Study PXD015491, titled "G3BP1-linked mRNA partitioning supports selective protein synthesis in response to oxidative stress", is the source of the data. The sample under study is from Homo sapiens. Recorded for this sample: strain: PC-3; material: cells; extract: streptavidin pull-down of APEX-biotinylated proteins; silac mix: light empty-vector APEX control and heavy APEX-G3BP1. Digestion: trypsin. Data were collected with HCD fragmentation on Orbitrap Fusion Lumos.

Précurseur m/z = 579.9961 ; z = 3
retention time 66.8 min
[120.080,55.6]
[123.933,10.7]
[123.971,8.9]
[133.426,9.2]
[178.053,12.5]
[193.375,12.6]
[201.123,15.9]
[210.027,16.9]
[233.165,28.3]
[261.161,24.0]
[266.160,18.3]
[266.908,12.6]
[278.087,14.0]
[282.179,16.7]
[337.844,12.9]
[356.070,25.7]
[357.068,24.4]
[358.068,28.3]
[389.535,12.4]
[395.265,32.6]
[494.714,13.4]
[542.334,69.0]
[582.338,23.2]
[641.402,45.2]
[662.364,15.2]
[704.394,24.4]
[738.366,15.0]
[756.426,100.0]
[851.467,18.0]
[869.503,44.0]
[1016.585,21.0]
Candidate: EM[Oxidation]K[Label:13C(6)15N(2)]PVIFLDVFLPR[Label:13C(6)15N(4)] (95%)
Mods: oxidation on M2, a heavy SILAC label on K3 and a heavy SILAC label on R14 | Elemental formula: C70[13C]12H130N12[15N]6O20S | Precursor error: +0.6 ppm | Matched intensity: 61% | Bonds covered: 7 of 13 | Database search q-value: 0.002 | Protein's organism: Homo sapiens | Precursor neutral mass: 1736.966 Da | Order taken from the database: E1-I6, P13-R14
Matched peaks:
[120.080,55.6] <immonium F>
[123.933,10.7] <unknown>
[123.971,8.9] <unknown>
[133.426,9.2] <unknown>
[178.053,12.5] <unknown>
[193.375,12.6] <unknown>
[201.123,15.9] <unknown>
[210.027,16.9] <unknown>
[233.165,28.3] <int(IF-CO)>
[261.161,24.0] <int(IF)>
[266.160,18.3] <unknown>
[266.908,12.6] <unknown>
[278.087,14.0] <unknown>
[282.179,16.7] <y2>
[337.844,12.9] <unknown>
[356.070,25.7] <unknown>
[357.068,24.4] <unknown>
[358.068,28.3] <unknown>
[389.535,12.4] <unknown>
[395.265,32.6] <y3>
[494.714,13.4] <unknown>
[542.334,69.0] <y4>
[582.338,23.2] <unknown>
[641.402,45.2] <y5>
[662.364,15.2] <unknown>
[704.394,24.4] <b6-H2O>
[738.366,15.0] <unknown>
[756.426,100.0] <y6>
[851.467,18.0] <b7-H2O>
[869.503,44.0] <y7>
[1016.585,21.0] <y8>